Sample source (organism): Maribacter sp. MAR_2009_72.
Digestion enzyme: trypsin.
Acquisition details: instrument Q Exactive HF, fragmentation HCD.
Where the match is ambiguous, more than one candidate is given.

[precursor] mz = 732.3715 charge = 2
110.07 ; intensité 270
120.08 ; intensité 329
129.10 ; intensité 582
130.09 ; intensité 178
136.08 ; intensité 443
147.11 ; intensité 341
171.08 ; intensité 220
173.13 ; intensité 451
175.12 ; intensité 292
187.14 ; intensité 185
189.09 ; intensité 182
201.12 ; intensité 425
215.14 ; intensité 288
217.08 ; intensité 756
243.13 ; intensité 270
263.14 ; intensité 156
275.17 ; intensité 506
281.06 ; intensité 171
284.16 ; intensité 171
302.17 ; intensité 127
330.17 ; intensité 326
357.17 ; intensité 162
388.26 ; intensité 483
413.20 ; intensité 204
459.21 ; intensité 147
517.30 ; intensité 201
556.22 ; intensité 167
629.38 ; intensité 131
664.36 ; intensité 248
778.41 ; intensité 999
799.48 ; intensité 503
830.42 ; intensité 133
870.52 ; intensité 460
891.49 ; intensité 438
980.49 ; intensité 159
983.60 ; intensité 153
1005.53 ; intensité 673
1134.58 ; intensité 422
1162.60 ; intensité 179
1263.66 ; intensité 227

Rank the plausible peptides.
TDLENINFEIGAK (near certain, 99%)

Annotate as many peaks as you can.
147.11 (y1), 275.17 (y3), 388.26 (y4), 517.30 (y5), 664.36 (y6), 778.41 (y7), 891.49 (y8), 1005.53 (y9), 1134.58 (y10), 217.08 (b2), 330.17 (b3), 459.21 (b4), 129.10 (y1-H2O), 130.09 (y1-NH3), 201.12 (y2-NH3), 556.22 (b5-NH3), 189.09 (a2), 302.17 (a3), 215.14 (int(LE-CO)), 243.13 (int(LE)), 357.17 (int(LEN)), 120.08 (imm. F)

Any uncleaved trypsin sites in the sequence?
No, none.

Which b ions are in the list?
b2, b3 and b4.

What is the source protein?
C4-type zinc ribbon domain-containing protein (SAMN05192540_0260, A0A1H4JD44, Maribacter dokdonensis), residues 59 to 71.

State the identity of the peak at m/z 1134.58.
The annotation at m/z 1134.58 is y10, which stands for the last 10 residues (ENINFEIGAK), charge 1+.